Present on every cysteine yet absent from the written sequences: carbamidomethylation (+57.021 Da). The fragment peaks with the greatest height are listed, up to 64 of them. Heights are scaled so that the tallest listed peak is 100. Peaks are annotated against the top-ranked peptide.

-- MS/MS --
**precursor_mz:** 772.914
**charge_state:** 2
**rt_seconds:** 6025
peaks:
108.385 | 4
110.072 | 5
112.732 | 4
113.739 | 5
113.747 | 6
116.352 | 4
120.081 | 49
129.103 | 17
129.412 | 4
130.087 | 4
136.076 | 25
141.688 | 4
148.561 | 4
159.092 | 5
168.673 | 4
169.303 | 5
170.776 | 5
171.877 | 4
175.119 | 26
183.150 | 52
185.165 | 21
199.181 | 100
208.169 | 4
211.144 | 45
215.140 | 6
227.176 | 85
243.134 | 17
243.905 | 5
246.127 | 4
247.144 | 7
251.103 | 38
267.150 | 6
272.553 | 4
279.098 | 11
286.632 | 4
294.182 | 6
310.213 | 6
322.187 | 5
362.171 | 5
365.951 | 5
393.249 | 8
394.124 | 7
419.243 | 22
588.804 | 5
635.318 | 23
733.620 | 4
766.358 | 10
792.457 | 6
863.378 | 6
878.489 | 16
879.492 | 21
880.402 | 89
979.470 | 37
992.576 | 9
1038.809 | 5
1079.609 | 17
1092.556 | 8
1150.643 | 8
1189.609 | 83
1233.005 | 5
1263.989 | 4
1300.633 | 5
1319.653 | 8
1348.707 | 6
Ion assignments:
| m/z | ion |
|---|---|
| 175.119 | y1 +R |
| 419.243 | y3 +ML |
| 635.318 | y5 +TD |
| 766.358 | y6 +M |
| 880.402 | y7 +N |
| 979.470 | y8 +V |
| 1092.556 | y9 +L |
| 1189.609 | y10 +P |
| 227.176 | b2 +LL |
| 863.378 | y7-17 |
| 1300.633 | y11-18 |
| 199.181 | a2 |
| 183.150 | internal-PL-28 |
| 211.144 | internal-PL |
| 215.140 | internal-LE-28 |
| 243.134 | internal-LE |
| 310.213 | internal-PLV |
Ranking:
* LLEPLVNMTDMLR	very strong, 99%
Modified residues: none
Monoisotopic mass: 1543.8102 Da
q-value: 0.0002
Residues the ladder does not order: T9-D10, M11-L12

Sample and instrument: enzyme=trypsin. Mass spectrometer used: Q Exactive.